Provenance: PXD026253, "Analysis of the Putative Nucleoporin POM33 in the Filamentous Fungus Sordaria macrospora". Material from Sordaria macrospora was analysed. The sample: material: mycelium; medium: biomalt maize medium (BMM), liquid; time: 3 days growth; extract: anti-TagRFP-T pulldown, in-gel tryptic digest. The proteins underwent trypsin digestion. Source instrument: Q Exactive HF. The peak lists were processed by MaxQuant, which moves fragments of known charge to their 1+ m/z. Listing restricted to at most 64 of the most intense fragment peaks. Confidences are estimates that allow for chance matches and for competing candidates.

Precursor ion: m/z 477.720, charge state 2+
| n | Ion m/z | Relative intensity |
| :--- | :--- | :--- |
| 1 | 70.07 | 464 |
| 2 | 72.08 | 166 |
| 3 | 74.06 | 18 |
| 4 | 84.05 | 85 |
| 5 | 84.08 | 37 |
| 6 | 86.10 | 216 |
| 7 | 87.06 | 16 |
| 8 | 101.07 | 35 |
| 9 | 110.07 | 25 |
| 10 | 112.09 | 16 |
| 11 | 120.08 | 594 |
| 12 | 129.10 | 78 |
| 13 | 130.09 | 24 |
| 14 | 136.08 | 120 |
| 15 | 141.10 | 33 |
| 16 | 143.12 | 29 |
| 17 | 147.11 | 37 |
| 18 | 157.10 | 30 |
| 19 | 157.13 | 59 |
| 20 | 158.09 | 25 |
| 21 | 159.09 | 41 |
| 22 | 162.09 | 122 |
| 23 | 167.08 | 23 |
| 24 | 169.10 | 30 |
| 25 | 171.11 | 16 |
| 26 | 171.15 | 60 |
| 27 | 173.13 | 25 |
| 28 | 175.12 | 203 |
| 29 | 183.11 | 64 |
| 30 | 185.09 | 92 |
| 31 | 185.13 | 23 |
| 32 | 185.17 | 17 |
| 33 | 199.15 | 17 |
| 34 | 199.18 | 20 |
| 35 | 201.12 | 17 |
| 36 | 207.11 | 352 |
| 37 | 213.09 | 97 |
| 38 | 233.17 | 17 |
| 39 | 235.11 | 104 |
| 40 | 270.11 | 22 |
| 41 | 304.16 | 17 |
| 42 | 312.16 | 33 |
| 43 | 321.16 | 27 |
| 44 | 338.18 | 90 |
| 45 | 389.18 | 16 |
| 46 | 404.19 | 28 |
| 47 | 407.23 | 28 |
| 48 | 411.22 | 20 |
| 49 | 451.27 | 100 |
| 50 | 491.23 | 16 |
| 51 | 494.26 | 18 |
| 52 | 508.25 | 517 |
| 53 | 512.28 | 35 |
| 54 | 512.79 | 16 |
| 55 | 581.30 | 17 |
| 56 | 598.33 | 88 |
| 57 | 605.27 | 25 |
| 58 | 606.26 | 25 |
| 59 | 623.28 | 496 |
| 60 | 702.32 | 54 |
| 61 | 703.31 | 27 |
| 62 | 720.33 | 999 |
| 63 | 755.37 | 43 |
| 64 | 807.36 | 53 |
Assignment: FSPDGFER, confident
Calculated monoisotopic mass: 953.4243 Da
Cleavages seen: 6 of 7
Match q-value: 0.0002
Source protein: Acetyl-CoA hydrolase (SMACR_09176, A0A8S8ZFY2)
Location: 331-338
Identified fragments: imm P = 70.07; imm E-H2O = 84.05; imm R-NH3 = 112.09; imm F = 120.08; int SP-CO = 157.10; y1-NH3 = 158.09; int SP-H2O = 167.08; y1 = 175.12; int SP = 185.09; a2 = 207.11; int PD = 213.09; b2 = 235.11; int PDG = 270.11; y2 = 304.16; y7++ = 404.19; y4-NH3 = 491.23; y4 = 508.25; y5-H2O = 605.27; y5-NH3 = 606.26; y5 = 623.28; y6-H2O = 702.32; y6-NH3 = 703.31; y6 = 720.33; y7 = 807.36